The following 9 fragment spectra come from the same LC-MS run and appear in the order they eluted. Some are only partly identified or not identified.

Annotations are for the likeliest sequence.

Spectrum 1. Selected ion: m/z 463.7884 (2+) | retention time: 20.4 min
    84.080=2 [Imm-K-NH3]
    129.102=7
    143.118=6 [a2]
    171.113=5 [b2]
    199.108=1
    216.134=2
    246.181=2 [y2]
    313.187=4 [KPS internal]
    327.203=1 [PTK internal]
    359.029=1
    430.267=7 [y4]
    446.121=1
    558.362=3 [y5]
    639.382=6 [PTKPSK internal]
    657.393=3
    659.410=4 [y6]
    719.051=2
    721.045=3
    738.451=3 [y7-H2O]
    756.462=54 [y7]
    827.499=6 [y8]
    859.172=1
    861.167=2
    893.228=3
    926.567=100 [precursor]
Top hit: VAPTKPSKV
Reliability: 99%
Other contenders: none close
PTMs: none
Elemental formula: C42H75N11O12
Monoisotopic mass: 925.5597 Da
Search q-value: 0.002

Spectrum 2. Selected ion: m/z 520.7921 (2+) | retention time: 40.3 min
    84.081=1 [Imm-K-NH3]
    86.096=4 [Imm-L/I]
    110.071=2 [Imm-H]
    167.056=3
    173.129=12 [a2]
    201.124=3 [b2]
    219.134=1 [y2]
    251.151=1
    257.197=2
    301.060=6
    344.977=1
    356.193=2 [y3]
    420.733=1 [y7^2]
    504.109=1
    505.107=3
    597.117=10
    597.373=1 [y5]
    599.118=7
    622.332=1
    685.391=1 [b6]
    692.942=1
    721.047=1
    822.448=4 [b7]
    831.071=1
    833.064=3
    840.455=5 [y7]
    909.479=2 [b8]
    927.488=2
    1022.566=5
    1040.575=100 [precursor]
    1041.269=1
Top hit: SLDQKLHSI
Reliability: 99%
Other contenders: none close
PTMs: none
Elemental formula: C45H77N13O15
Monoisotopic mass: 1039.5662 Da
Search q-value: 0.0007

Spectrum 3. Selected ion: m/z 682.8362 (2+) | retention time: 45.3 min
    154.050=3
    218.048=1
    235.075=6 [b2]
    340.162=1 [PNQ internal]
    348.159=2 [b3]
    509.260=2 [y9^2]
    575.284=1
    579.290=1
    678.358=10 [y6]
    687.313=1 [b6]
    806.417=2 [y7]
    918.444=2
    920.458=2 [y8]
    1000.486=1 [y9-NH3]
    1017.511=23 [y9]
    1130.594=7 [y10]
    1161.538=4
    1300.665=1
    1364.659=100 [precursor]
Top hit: SM(ox)LPNQPSGYRV
Reliability: 90%
Other contenders: none close
PTMs: oxidation on M2
Elemental formula: C58H93N17O19S
Monoisotopic mass: 1363.6554 Da
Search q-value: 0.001

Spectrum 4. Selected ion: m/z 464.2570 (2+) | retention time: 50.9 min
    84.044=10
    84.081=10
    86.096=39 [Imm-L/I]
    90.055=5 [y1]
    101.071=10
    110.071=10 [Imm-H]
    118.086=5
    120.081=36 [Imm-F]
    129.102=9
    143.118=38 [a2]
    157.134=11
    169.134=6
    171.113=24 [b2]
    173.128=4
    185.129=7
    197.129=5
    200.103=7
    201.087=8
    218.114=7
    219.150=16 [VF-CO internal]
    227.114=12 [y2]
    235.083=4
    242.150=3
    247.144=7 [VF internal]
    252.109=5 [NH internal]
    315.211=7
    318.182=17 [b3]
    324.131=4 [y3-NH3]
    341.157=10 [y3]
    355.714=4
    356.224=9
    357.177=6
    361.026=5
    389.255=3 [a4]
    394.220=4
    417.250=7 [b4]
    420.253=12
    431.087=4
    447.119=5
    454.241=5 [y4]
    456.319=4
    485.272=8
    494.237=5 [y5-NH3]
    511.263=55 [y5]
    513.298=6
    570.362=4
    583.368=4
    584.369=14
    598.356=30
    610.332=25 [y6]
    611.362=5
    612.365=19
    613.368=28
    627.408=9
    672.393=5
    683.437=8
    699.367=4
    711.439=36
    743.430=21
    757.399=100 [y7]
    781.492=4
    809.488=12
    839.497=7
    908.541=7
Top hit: AVFVGINHA
Reliability: 99%
Other contenders: none close
PTMs: none
Elemental formula: C43H66N12O11
Monoisotopic mass: 926.4974 Da
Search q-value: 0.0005

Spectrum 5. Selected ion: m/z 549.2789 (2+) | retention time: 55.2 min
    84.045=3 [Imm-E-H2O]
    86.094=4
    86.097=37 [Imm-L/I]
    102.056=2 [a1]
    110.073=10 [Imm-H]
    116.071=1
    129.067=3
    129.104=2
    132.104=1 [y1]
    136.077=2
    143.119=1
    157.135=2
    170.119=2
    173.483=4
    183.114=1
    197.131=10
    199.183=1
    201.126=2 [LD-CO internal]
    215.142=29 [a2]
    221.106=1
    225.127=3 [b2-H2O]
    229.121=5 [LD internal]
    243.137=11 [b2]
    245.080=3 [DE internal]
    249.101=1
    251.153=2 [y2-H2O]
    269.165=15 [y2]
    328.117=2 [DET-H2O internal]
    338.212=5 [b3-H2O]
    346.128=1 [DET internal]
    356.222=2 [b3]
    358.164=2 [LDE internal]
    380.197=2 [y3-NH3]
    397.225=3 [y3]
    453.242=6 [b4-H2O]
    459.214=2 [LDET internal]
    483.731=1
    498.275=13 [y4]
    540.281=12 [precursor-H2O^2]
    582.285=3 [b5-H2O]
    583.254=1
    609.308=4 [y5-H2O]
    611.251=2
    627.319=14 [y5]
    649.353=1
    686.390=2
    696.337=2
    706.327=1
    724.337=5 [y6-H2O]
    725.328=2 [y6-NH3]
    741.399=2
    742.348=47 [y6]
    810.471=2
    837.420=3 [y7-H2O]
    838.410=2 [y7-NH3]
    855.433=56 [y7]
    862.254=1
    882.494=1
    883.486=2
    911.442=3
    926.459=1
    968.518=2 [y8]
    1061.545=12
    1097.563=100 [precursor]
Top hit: EILDETQHL
Reliability: 99%
Other contenders: none close
PTMs: none
Elemental formula: C47H76N12O18
Monoisotopic mass: 1096.5401 Da
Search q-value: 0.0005

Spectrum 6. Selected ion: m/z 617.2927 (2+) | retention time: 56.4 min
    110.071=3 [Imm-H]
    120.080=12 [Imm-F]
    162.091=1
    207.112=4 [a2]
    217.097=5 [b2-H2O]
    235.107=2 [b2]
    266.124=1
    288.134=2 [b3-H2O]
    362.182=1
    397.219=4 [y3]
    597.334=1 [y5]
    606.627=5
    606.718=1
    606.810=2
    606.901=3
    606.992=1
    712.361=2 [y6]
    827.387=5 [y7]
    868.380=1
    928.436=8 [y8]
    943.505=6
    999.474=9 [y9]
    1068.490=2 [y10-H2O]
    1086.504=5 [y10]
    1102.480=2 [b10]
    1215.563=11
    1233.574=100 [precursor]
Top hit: FSATDDSLHQL
Reliability: 99%
Other contenders: none close
PTMs: none
Elemental formula: C53H80N14O20
Monoisotopic mass: 1232.5673 Da
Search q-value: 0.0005

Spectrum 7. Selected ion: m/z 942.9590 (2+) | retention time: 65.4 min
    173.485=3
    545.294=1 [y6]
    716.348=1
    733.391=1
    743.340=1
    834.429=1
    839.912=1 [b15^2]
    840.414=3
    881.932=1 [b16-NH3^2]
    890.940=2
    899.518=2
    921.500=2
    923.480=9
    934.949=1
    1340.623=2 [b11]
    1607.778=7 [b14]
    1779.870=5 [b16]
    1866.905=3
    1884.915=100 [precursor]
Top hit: TMM(ox)EVFLQEKSPAVATS
Reliability: 50%
Other contenders: TM(ox)MEVFLQEKSPAVATS [35%]
The doubt is over which residue is modified.

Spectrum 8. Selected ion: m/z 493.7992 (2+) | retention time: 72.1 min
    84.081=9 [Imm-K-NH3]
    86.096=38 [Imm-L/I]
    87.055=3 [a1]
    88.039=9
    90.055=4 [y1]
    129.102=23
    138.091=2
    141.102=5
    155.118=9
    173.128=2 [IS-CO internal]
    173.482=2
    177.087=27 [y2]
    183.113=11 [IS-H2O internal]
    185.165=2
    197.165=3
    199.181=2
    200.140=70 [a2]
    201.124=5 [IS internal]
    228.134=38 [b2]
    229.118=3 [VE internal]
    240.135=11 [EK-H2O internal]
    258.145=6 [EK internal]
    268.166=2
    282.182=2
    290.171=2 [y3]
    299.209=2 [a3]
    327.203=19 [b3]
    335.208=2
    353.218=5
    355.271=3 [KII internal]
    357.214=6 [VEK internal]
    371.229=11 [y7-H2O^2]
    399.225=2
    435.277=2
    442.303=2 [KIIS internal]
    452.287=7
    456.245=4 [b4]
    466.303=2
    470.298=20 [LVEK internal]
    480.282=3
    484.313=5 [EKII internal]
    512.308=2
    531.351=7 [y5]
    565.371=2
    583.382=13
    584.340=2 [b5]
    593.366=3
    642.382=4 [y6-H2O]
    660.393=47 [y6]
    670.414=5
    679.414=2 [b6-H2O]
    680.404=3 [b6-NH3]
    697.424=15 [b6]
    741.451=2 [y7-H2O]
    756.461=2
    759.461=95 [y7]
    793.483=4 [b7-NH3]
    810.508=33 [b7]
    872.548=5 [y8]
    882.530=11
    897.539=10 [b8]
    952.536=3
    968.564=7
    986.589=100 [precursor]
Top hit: NLVEKIISA
Reliability: 99%
Other contenders: none close
PTMs: none
Elemental formula: C44H79N11O14
Monoisotopic mass: 985.5808 Da
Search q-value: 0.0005

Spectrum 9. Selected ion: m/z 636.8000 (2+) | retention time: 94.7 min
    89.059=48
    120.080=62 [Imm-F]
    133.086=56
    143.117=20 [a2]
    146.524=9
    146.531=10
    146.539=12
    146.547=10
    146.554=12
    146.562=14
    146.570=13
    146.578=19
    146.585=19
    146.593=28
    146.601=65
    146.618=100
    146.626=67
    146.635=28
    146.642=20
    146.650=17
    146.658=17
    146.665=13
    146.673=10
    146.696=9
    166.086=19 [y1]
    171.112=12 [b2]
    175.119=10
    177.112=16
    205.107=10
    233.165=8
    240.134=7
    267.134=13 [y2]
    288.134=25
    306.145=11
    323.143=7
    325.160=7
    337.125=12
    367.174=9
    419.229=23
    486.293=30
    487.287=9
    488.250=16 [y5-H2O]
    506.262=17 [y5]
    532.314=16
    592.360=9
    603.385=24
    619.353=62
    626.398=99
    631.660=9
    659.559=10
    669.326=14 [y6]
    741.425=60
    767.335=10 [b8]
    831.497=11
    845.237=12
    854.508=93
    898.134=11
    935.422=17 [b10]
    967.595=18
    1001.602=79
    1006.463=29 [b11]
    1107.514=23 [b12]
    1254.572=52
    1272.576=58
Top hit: GLGGDGFYPAATF
Reliability: 99%
Other contenders: none close
PTMs: none
Elemental formula: C60H81N13O18
Monoisotopic mass: 1271.5823 Da
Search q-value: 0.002

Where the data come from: The specimen is from Homo sapiens. HLA-I complexes from SK-N-MC/HLA-A*02:01 cells were immunoprecipitated (bb7.2 then w6/32) and acid-eluted. Peptides were fractionated on monolithic C18 RP-HPLC into pools, then analysed label-free on an Orbitrap Fusion. The sample: run type: fraction series; strain: SK-N-MC expressing HLA-A*02:01; material: cells; health: Ewing sarcoma; treatment: untreated; extract: HLA class I peptides (bb7.2 immunoprecipitation); fraction: 8. Note that the peptides were measured with no protease digestion. These spectra were measured on Orbitrap Fusion.